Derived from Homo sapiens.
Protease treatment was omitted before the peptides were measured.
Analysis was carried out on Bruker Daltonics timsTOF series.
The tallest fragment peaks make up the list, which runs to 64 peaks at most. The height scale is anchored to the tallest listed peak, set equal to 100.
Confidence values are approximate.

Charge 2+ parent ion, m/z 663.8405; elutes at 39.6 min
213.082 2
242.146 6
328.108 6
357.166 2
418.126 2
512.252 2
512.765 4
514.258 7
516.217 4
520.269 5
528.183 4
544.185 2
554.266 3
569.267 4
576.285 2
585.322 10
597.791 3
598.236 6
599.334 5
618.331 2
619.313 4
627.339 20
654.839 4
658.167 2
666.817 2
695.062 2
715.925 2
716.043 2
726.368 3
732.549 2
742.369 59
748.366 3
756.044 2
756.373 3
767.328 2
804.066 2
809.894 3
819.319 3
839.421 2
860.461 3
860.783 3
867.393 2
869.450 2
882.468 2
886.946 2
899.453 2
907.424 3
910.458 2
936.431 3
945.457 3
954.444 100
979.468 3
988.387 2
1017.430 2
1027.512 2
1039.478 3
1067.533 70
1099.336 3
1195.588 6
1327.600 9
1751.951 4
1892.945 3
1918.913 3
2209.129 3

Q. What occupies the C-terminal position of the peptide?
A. Residue: leucine or isoleucine (L/I).

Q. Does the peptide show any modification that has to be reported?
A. No modification to report.

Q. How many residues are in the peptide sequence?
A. Its length is 11 residues.

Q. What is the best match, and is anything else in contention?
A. REVELDPDIQL
Probability: 0.99

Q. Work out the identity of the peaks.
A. 954.444 b8; 1067.533 b9; 742.369 b6; 627.339 b5; 585.322 y5; 514.258 b4; 242.146 y2-18; 328.108 internal DPD; 1195.588 b10; 654.839 precursor-18(2+); 936.431 b8-18; 839.421 b7; 213.082 internal DP

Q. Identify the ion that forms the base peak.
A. That peak, m/z 954.444, is b8: the first 8 residues (REVELDPD), charge 1+.

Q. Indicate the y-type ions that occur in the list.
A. y5.

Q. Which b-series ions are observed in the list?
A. b4, b5, b6, b7, b8, b9 and b10.

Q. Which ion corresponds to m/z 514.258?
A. m/z 514.258 is b4: the first 4 residues (REVE), charge 1+.